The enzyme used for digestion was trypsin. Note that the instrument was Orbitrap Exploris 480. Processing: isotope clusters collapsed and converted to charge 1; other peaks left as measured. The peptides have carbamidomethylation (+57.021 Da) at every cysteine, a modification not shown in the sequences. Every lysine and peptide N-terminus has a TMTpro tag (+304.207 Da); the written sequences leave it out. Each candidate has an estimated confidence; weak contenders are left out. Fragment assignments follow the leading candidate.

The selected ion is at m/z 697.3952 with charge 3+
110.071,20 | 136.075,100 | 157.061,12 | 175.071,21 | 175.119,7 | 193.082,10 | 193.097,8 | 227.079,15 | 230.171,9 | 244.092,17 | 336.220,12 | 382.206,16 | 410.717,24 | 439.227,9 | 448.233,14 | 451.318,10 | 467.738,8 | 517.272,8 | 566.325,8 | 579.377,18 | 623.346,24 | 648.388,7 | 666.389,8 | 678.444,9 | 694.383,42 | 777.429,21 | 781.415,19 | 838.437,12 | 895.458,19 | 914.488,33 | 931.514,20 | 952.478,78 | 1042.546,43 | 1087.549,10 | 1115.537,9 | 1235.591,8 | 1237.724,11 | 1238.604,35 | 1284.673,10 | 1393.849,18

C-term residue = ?
Residue: lysine (K).

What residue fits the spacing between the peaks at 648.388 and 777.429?
They sit 129.041 apart, and that matches glutamate (E) (residue mass 129.043).

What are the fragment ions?
- y1, 451.32
- y3, 579.38
- y4, 678.44
- b3, 648.39
- b4, 777.43
- b5, 914.49
- b6, 1042.55
- b8, 1284.67
- imm H, 110.07

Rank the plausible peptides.
LTEEHQIEQVGAK
ID confidence: very high